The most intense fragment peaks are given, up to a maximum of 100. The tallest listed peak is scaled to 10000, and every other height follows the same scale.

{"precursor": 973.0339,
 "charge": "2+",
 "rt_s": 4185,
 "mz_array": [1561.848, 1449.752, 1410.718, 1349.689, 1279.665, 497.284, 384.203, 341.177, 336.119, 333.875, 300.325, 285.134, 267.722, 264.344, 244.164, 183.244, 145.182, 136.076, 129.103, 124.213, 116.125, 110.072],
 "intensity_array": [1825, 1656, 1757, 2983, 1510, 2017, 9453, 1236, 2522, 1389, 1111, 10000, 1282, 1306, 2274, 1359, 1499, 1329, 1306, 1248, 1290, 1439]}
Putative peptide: FHVLVASQDFVESVLVR
Confidence: 90%
Modifications: none
Molecular formula: C90H141N23O25
Precursor error: +3.3 ppm
Explained intensity: 54%
Bonds covered: 4 of 16
Source protein: Target of Myb1 membrane trafficking protein (TOM1, O60784)
Residues: 85-101
Protein's organism: Homo sapiens
Fragment annotation:
1349.69 y12
1561.85 y14
285.13 b2
384.20 b3
497.28 b4
110.07 immonium H

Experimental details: In terms of species, the sample is from Homo sapiens. Sample conditions: run type: fraction series; material: kidney cortex biopsy, pooled; fraction: gel slice 12. The peptides result from digestion with trypsin. Instrument = Q Exactive HF.